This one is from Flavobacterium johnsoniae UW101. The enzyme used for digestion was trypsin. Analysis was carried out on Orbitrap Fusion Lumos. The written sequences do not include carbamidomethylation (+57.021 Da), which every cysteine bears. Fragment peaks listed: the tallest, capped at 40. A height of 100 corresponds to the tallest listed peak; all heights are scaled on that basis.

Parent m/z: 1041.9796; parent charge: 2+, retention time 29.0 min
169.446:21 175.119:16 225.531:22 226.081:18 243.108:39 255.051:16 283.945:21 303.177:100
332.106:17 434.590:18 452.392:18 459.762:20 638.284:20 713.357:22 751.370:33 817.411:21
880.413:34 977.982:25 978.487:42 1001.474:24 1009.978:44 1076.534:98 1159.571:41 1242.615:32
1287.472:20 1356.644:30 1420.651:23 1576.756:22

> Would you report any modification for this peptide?
Affirmative: oxidation on M7 and oxidation on M8.

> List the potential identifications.
- NQLDKNM(+15.99)M(+15.99)PVELGYDQR - 99%

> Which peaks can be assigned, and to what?
175.12 (y1) | 226.08 (b2-NH3) | 243.11 (b2) | 303.18 (y2) | 638.28 (y5) | 713.36 (b6) | 751.37 (y6) | 880.41 (y7) | 1009.98 (precursor-CH4SO++) | 1076.53 (y9) | 1159.57 (y10-CH4SO) | 1420.65 (y12-CH4SO)

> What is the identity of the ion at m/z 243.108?
m/z 243.108: b2, the first 2 residues (NQ), charge 1+.

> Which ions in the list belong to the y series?
y1, y2, y5, y6, y7 and y9.